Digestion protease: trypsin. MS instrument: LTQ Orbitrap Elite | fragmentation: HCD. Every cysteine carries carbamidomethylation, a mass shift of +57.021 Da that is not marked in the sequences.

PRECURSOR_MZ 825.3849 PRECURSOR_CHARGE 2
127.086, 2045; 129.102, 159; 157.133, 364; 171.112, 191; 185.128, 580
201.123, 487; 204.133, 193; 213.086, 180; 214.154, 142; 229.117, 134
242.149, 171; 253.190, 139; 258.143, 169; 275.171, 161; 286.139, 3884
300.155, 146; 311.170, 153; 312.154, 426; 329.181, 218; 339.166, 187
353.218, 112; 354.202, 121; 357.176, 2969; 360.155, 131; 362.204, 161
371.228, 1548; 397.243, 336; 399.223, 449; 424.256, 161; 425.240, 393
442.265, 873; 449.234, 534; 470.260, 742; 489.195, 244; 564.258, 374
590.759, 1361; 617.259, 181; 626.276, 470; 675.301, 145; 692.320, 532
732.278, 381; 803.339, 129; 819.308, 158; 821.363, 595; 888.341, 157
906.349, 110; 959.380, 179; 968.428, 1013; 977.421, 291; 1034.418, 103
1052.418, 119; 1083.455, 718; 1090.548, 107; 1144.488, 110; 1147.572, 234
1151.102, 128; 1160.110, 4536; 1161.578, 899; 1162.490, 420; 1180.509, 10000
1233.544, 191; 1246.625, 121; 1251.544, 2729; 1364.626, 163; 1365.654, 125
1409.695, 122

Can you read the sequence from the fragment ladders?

From precursor m/z 825.3849 and charge 2+, the neutral mass comes to 1648.755 Da.

y ladder, starting at 19.018 for water plus a proton, read from the C-terminus:
y2 204.133: +185.115 = a gap, perhaps G + K
y3 275.171: +71.038 = A
y4 362.204: +87.033 = S
y5 449.234: +87.030 = S
y6 564.258: +115.024 = D
y7 692.320: +128.062 = Q
y8 821.363: +129.043 = E
y9 968.428: +147.065 = F
y10 1083.455: +115.027 = D
y11 1180.509: +97.054 = P
y12 1251.544: +71.035 = A
y13 1364.626: +113.082 = L/I
Beyond the last y ion, up to the whole peptide (MH+): 285.14 = a gap, perhaps E + R, or V + W

Stepping through the b ions from the N-terminus, beginning from a proton (1.007):
b2 171.112: +170.105 = a gap, perhaps A + V, or G + L/I
b3 286.139: +115.027 = D
b4 399.223: +113.084 = L/I
b5 470.260: +71.037 = A

From these steps alone: (170.105 Da)DLAPDFEQDSSA(185.115 Da). L is written for L/I.

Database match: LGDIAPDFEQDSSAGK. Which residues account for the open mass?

LG accounts for the 170.105 gap (calc. 170.106).
GK accounts for the 185.115 gap (calc. 185.116).
Total: 1648.758 Da calculated, 1648.755 Da from the precursor.

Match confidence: 0.99
Fragment assignments:
129.102: y1-H2O
157.133: IA-CO internal
171.112: b2
185.128: IA internal
201.123: DI-CO internal
204.133: y2
213.086: PD internal
229.117: DI internal
258.143: a3
275.171: y3
286.139: b3
300.155: DIA internal
357.176: GDIA internal
360.155: PDF internal
362.204: y4
371.228: a4
399.223: b4
442.265: a5
449.234: y5
470.260: b5
489.195: PDFE internal
564.258: y6
590.759: y11++
617.259: PDFEQ internal
626.276: y12++
692.320: y7
732.278: PDFEQD internal
821.363: y8
968.428: y9
1083.455: y10
1162.490: y11-H2O
1180.509: y11
1233.544: y12-H2O
1251.544: y12
1364.626: y13